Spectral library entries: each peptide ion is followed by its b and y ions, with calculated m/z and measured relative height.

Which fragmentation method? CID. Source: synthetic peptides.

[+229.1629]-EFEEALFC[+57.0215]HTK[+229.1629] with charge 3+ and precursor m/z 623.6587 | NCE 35
* [188.642,1%] y1++
* [239.165,2%] y2++
* [307.695,21%] y3++
* [359.213,6%] b1
* [376.276,59%] y1
* [387.710,22%] y4++
* [461.244,29%] y5++
* [477.323,100%] y2
* [506.281,12%] b2
* [517.786,11%] y6++
* [553.305,36%] y7++
* [635.324,13%] b3
* [682.348,15%] y9++
* [696.826,29%] b9++
* [755.882,16%] y10++
* [764.366,41%] b4
* [774.413,39%] y4
* [835.404,59%] b5
* [921.481,14%] y5
* [948.488,66%] b6
* [1034.565,3%] y6
* [1095.556,30%] b7
* [1255.587,17%] b8

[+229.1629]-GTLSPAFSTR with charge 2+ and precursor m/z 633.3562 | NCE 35
* [276.167,7%] y2
* [287.192,15%] b1
* [363.199,5%] y3
* [383.198,1%] y7++
* [388.239,32%] b2
* [501.323,41%] b3
* [510.267,9%] y4
* [581.304,5%] y5
* [588.355,100%] b4
* [678.357,55%] y6
* [685.408,3%] b5
* [756.445,91%] b6
* [765.389,59%] y7
* [878.473,40%] y8
* [903.514,76%] b7
* [979.521,23%] y9
* [990.546,37%] b8
* [1091.593,32%] b9

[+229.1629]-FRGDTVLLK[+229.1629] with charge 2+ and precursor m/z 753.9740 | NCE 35
* [376.276,41%] y1
* [377.239,10%] b1
* [487.808,1%] y7++
* [489.360,23%] y2
* [509.798,7%] b7++
* [533.340,17%] b2
* [565.858,4%] y8++
* [566.340,6%] b8++
* [590.361,3%] b3
* [602.444,20%] y3
* [701.512,11%] y4
* [705.388,99%] b4
* [802.560,100%] y5
* [806.436,4%] b5
* [905.504,8%] b6
* [917.587,4%] y6
* [974.608,25%] y7
* [1018.588,17%] b7
* [1130.709,6%] y8
* [1131.672,36%] b8

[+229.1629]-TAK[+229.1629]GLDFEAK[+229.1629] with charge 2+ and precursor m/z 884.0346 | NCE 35
* [331.218,4%] b1
* [376.276,18%] y1
* [402.255,3%] b2
* [447.313,26%] y2
* [504.782,5%] y7++
* [522.826,11%] b6++
* [576.355,5%] y3
* [596.361,2%] b7++
* [660.882,9%] b8++
* [683.411,6%] y8++
* [696.400,4%] b9++
* [718.929,12%] y9++
* [723.424,100%] y4
* [759.513,17%] b3
* [816.534,8%] b4
* [838.451,9%] y5
* [929.618,6%] b5
* [951.535,4%] y6
* [1008.556,17%] y7
* [1044.645,92%] b6
* [1191.714,4%] b7
* [1320.756,28%] b8
* [1365.814,6%] y8
* [1391.793,13%] b9
* [1436.851,5%] y9

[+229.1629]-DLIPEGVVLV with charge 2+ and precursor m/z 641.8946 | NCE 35
* [231.170,23%] y2
* [330.239,15%] y3
* [345.197,8%] b1
* [458.281,31%] b2
* [571.365,100%] b3
* [712.424,77%] y7
* [797.461,8%] b5
* [854.482,15%] b6
* [953.551,77%] b7
* [1052.619,85%] b8

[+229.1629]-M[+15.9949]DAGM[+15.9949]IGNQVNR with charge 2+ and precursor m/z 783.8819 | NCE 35
* [289.162,3%] y2
* [377.206,7%] b1
* [388.230,3%] y3
* [474.240,1%] y8++
* [492.233,59%] b2
* [516.289,6%] y4
* [563.270,9%] b3
* [620.291,3%] b4
* [630.332,3%] y5
* [687.353,19%] y6
* [767.327,17%] b5
* [800.437,9%] y7
* [880.411,13%] b6
* [937.432,3%] b7
* [947.473,3%] y8
* [1004.494,14%] y9
* [1051.475,6%] b8
* [1075.531,100%] y10
* [1179.534,3%] b9
* [1190.558,17%] y11
* [1278.602,7%] b10
* [1392.645,7%] b11

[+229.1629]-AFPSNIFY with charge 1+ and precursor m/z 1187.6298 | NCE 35
* [448.276,37%] b2
* [545.328,2%] b3
* [632.361,6%] b4
* [740.361,13%] y6
* [746.403,64%] b5
* [859.488,92%] b6
* [887.430,24%] y7
* [1006.556,100%] b7

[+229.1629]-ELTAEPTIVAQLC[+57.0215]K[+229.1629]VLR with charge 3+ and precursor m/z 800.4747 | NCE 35
* [288.203,3%] y2
* [359.213,23%] b1
* [372.768,2%] y4++
* [387.271,4%] y3
* [452.784,3%] y5++
* [472.297,20%] b2
* [509.326,5%] y6++
* [573.345,23%] b3
* [608.873,25%] y8++
* [644.382,24%] b4
* [658.408,15%] y9++
* [714.950,14%] y10++
* [744.529,11%] y4
* [765.474,8%] y11++
* [773.424,100%] b5
* [814.000,64%] y12++
* [870.477,7%] b6
* [878.521,20%] y13++
* [904.560,29%] y5
* [914.040,33%] y14++
* [964.564,28%] y15++
* [971.525,22%] b7
* [1007.076,12%] b14++
* [1017.644,19%] y6
* [1021.106,47%] y16++
* [1056.611,22%] b15++
* [1084.609,22%] b8
* [1113.153,36%] b16++
* [1145.703,21%] y7
* [1183.677,11%] b9
* [1216.740,80%] y8
* [1254.714,4%] b10
* [1315.808,19%] y9
* [1382.773,2%] b11
* [1428.892,3%] y10
* [1529.940,1%] y11
* [1626.993,11%] y12
* [1756.035,1%] y13

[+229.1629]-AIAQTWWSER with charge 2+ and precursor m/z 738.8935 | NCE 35
* [301.207,57%] b1
* [304.162,9%] y2
* [391.194,6%] y3
* [414.291,51%] b2
* [485.328,29%] b3
* [496.733,9%] y7++
* [532.251,29%] y8++
* [577.273,31%] y4
* [588.793,34%] y9++
* [613.387,51%] b4
* [714.435,86%] b5
* [763.352,34%] y5
* [864.400,23%] y6
* [900.514,49%] b6
* [992.458,37%] y7
* [1063.496,100%] y8
* [1086.593,43%] b7
* [1173.625,23%] b8
* [1176.580,80%] y9
* [1302.668,37%] b9

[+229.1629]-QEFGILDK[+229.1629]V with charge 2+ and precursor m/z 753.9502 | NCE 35
* [358.229,13%] b1
* [475.344,96%] y2
* [487.271,26%] b2
* [590.371,11%] y3
* [634.340,14%] b3
* [691.361,12%] b4
* [695.411,40%] b8++
* [703.455,19%] y4
* [804.445,19%] b5
* [816.539,5%] y5
* [873.561,20%] y6
* [917.529,12%] b6
* [1020.629,26%] y7
* [1032.556,100%] b7
* [1149.672,16%] y8